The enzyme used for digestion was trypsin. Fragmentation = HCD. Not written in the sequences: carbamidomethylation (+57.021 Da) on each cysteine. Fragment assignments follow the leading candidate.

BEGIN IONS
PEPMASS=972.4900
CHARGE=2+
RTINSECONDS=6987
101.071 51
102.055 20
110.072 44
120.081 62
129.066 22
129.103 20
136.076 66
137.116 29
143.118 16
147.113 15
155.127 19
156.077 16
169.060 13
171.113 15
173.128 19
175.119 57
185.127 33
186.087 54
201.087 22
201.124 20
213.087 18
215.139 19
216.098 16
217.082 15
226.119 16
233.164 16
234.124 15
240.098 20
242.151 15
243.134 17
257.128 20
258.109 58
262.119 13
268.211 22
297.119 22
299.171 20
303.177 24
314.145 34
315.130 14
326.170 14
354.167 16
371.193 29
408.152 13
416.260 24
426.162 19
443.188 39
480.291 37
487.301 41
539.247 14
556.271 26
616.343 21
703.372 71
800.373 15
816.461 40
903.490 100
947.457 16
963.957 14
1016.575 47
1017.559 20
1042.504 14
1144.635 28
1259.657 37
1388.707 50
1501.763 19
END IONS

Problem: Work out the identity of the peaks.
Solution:
175.119,y1
303.177,y2
416.260,y3
487.301,y4
616.343,y5
703.372,y6
816.461,y7
903.490,y8
1016.575,y9
1144.635,y10
1259.657,y11
1388.707,y12
1501.763,y13
186.087,b2
314.145,b3
443.188,b4
556.271,b5
169.060,b2-NH3
297.119,b3-NH3
426.162,b4-NH3
539.247,b5-NH3
173.128,internal LS-CO
185.127,internal AL
201.087,internal EA
201.124,internal LS
215.139,internal EI-CO
217.082,internal SE
240.098,internal QE-H2O
242.151,internal QL
243.134,internal EI
258.109,internal QE
371.193,internal QEI
101.071,immonium Q
102.055,immonium E

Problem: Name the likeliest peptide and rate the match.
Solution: GQQEIQ(+0.98)DQLSLSEALQR (99%)